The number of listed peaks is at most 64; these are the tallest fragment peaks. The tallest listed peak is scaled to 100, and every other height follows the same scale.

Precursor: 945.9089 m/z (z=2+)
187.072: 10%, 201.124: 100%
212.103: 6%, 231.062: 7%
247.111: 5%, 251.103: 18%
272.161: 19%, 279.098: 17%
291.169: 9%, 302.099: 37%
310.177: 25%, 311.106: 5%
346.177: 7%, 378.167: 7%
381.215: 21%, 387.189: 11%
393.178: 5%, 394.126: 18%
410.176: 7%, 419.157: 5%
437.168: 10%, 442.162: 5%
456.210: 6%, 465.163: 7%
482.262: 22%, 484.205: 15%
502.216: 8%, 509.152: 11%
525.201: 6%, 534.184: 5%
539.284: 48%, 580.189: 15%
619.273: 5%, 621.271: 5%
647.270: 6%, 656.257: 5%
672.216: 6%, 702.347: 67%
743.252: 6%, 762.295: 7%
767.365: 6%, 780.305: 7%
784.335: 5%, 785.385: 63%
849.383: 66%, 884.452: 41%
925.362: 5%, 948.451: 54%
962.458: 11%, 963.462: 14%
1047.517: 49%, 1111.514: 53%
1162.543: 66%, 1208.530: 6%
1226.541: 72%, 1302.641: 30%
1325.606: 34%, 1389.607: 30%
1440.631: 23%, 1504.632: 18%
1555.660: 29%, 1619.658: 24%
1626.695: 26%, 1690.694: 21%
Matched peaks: internal AD = 187.072, b2 = 201.124, internal DD = 231.062, internal VM(+15.99) = 247.111, internal DY-CO = 251.103, b3 = 272.161, internal DY = 279.098, internal ADD = 302.099, y2 = 310.177, internal M(+15.99)Y = 311.106, internal DYV = 378.167, y3 = 381.215, b4 = 387.189, internal YGTA = 393.178, internal DDY = 394.126, internal YVM(+15.99) = 410.176, internal YDY = 442.162, internal ADDY = 465.163, y4 = 482.262, b5-H2O = 484.205, b5 = 502.216, internal DDYD = 509.152, internal DYVM(+15.99) = 525.201, y5 = 539.284, b6-H2O = 647.270, y6 = 702.347, b7-H2O = 762.295, b7 = 780.305, y7-CH4SO = 785.385, y7 = 849.383, y8-CH4SO = 884.452, b8-H2O = 925.362, y8 = 948.451, y9-CH4SO = 1047.517, y9 = 1111.514, y10-CH4SO = 1162.543, y10-H2O = 1208.530, y10 = 1226.541, y11-CH4SO = 1325.606, y11 = 1389.607, y12-CH4SO = 1440.631, y12 = 1504.632, y13-CH4SO = 1555.660, y13 = 1619.658, y14-CH4SO = 1626.695, y14 = 1690.694
Rank 1: SLADDYDYVM(+15.99)YGTAYK, probability 0.99
Elemental formula: C85H119N17O30S | Calculated monoisotopic mass: 1889.8029 Da | Explained intensity: 88% | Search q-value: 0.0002 | Source protein: DNA-directed RNA polymerases I, II, and III subunit RPABC3 (RPB8, P20436) | Protein's organism: Saccharomyces cerevisiae | Precursor neutral mass: 1889.803 Da | Order not fixed by the main ion series: S1-L2, Y15-K16

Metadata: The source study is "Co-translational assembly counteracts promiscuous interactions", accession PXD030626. The sample originates from Saccharomyces cerevisiae. Recorded for this sample: material: affinity pull-down eluate. The protease here was trypsin. MS used: Orbitrap Fusion Lumos. These are deconvoluted peaks, so an ion of higher charge, the precursor included, can appear at its 1+ m/z.